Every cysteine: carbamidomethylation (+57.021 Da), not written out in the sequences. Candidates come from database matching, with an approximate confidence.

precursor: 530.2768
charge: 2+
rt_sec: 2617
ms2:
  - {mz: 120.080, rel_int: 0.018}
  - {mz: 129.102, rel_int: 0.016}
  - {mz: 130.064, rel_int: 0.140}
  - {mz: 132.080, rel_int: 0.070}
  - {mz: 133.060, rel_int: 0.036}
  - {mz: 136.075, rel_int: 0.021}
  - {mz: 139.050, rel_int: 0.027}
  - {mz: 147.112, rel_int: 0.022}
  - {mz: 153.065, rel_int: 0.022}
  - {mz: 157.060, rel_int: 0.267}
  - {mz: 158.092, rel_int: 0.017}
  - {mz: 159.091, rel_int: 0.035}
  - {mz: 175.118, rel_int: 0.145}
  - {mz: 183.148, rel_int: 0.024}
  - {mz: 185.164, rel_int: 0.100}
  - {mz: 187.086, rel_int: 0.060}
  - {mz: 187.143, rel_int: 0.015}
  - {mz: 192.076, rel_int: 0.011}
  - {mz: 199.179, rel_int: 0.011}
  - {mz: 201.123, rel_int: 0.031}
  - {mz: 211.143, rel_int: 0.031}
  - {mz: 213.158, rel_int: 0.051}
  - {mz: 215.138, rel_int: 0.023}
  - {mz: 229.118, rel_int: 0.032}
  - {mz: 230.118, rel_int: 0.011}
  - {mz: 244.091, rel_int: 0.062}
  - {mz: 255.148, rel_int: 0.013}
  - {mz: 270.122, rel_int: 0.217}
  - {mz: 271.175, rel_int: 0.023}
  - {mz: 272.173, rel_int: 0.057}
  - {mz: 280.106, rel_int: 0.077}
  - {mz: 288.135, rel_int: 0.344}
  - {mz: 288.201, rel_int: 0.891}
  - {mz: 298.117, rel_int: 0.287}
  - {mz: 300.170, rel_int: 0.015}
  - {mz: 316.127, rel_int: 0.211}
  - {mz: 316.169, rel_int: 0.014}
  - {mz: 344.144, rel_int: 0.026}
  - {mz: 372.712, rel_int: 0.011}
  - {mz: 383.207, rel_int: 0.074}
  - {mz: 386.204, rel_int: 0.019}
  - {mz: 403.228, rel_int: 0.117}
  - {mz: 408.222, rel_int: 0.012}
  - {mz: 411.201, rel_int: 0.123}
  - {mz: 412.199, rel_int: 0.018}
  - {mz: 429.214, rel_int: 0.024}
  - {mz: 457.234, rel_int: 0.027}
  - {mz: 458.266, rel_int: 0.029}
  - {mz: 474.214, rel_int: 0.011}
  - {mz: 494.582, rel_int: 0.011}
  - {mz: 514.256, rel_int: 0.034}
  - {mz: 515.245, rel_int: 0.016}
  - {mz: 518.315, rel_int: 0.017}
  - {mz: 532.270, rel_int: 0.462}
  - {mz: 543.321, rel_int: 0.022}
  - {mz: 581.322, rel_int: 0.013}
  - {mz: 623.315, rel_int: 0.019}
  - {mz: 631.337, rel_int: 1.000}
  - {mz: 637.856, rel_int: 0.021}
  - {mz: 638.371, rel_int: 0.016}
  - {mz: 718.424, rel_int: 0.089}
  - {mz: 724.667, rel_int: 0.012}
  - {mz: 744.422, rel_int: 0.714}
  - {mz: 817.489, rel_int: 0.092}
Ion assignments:
- y1 +R, 175.118
- y2 +I, 288.201
- y3 +D, 403.228
- y4 +E, 532.270
- y5 +V, 631.337
- y5++, 316.169
- y6 +I, 744.422
- y6++, 372.712
- b2 +EW, 316.127
- b3 +I, 429.214
- y1-NH3, 158.092
- y2-NH3, 271.175
- y3-NH3, 386.204
- y4-H2O, 514.256
- y4-NH3, 515.245
- b2-H2O, 298.117
- b3-H2O, 411.201
- a2, 288.135
- int IV-CO, 185.164
- int VE-CO, 201.123
- int IV, 213.158
- int VE, 229.118
- int WI-CO, 272.173
- int WI, 300.170
- int VED, 344.144
- imm W, 159.091
Rank 1: EWIVEDIR, probability 0.99
Mods: none
Bonds covered: 6 of 7
Source protein: Protein sepa-1 (sepa-1, G5EC37)
Location: 601-608
Precursor neutral mass: 1058.539 Da
Order taken from the database: E1-W2

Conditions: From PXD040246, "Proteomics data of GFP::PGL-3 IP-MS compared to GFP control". This sample is of Caenorhabditis elegans origin. The peptides result from digestion with trypsin. Setup: Orbitrap Exploris 480, HCD.